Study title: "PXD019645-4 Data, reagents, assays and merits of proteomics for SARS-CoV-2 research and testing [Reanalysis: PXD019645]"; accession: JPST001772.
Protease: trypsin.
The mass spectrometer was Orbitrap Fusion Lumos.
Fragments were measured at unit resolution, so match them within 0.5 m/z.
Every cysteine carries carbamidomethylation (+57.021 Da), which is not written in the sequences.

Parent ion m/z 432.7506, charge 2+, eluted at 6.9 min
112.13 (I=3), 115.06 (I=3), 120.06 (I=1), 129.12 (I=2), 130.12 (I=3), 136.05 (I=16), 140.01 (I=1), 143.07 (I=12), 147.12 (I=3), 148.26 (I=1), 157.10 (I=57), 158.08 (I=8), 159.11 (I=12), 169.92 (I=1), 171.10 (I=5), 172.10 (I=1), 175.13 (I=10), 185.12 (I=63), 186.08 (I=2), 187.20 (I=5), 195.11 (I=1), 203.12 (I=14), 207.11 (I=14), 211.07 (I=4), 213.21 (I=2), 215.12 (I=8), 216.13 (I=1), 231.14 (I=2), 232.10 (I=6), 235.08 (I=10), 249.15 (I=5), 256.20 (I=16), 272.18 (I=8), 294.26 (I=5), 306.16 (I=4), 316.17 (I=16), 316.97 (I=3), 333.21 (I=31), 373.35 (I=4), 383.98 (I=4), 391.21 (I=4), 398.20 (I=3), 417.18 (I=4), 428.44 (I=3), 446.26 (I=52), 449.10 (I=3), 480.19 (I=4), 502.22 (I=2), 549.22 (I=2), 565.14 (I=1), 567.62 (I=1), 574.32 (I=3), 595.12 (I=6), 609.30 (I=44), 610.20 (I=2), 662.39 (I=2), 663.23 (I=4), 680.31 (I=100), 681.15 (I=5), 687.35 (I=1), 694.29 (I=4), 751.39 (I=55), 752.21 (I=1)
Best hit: LAAYITGR
Conf.: 0.99
Other possibilities: nothing close
Mods: none | Chemical formula: C39H65N11O11 | Precursor mass error: +0.2 ppm | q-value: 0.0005 | Neutral mass: 863.487 Da | Residues whose order the peaks leave open: none
Ion assignments:
680.31: y6
185.12: b2
157.10: a2 or y1-H2O
751.39: y7
446.26: y4
609.30: y5
333.21: y3
136.05: immonium Y
256.20: b3
316.17: y3-NH3
175.13: y1
232.10: y2
681.15: y6 13C
391.21: a4
610.20: y5 13C
752.21: y7 13C